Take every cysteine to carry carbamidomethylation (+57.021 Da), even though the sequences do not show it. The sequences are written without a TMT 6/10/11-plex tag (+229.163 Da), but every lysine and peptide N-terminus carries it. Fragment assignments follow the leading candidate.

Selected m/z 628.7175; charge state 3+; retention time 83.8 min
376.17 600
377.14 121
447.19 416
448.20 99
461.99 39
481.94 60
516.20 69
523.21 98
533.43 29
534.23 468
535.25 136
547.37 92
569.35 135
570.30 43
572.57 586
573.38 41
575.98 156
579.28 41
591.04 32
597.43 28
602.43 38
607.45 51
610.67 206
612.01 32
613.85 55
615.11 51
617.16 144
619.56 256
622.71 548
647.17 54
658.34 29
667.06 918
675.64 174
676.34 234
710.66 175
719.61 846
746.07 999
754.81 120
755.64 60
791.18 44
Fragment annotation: 376.17: y1, 447.19: y2, 534.23: y3, 658.34: y11²⁺, 569.35: b3, 481.94: b7²⁺, 547.37: b8²⁺, 575.98: b9²⁺, 619.56: b10²⁺, 676.34: b11²⁺, 719.61: b12²⁺, 754.81: b13²⁺, 516.20: y3-H2O, 667.06: b11-H2O²⁺, 746.07: b13-H2O²⁺, 622.71: precursor-H2O³⁺, 377.14: y1 M+1, 448.20: y2 M+1, 535.25: y3 M+1, 570.30: b3 M+1
Best match: LLLPPAQMGSLSAK 99%
PTMs: only the fixed ones | Formula: C80[13C]8H152N18[15N]2O22S | Precursor error: -0.7 ppm | Bonds covered: 8 of 13 | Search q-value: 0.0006 | Protein: Neural cell adhesion molecule L1-like protein (Chl1, P70232) | Residues: 237-250

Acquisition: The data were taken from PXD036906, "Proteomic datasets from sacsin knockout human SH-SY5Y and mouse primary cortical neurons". Taxonomy: Mus musculus. Protease used: trypsin. These are CID spectra. MS2 resolution: low (0.5 m/z tolerance).